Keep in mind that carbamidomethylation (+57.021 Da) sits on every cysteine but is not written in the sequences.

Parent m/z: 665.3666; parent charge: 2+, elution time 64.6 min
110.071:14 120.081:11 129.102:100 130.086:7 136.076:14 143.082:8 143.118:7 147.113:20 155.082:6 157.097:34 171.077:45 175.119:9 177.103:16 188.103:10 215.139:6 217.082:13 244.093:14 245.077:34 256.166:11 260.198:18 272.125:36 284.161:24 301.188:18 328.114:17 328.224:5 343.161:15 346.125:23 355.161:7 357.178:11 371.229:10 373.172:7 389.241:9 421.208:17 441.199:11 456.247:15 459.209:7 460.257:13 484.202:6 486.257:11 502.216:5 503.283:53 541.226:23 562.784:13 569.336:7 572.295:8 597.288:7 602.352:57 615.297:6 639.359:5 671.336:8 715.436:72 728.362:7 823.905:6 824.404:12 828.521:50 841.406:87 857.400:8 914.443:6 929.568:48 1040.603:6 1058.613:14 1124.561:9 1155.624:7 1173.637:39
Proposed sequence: GVN[Deamidated]ETLLVNELK
Match confidence: 0.99
Mass error: -0.1 ppm
Matched intensity: 63%
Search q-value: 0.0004
Taxon: Mus musculus
Neutral mass: 1328.719 Da
Fragment matches: 129.102 = a2; 130.086 = y1-NH3; 147.113 = y1; 157.097 = b2; 215.139 = internal-TL; 217.082 = internal-N[Deamidated]E-CO; 244.093 = internal-NE; 245.077 = internal-N[Deamidated]E; 260.198 = y2; 272.125 = b3; 328.114 = internal-N[Deamidated]ET-H2O; 328.224 = internal-TLL; 343.161 = internal-VNE; 346.125 = internal-N[Deamidated]ET; 357.178 = internal-NEL; 371.229 = y3-H2O; 389.241 = y3; 456.247 = internal-LVNE; 459.209 = internal-N[Deamidated]ETL; 484.202 = b5-H2O; 486.257 = y4-NH3; 502.216 = b5; 503.283 = y4; 597.288 = b6-H2O; 602.352 = y5; 615.297 = b6; 715.436 = y6; 828.521 = y7; 929.568 = y8; 1040.603 = y9-H2O; 1058.613 = y9; 1155.624 = y10-H2O; 1173.637 = y10

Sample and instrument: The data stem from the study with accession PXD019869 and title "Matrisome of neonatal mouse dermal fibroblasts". The sample originates from Mus musculus. Proteins were cut into peptides with trypsin. The instrument in this experiment was LTQ Orbitrap Velos.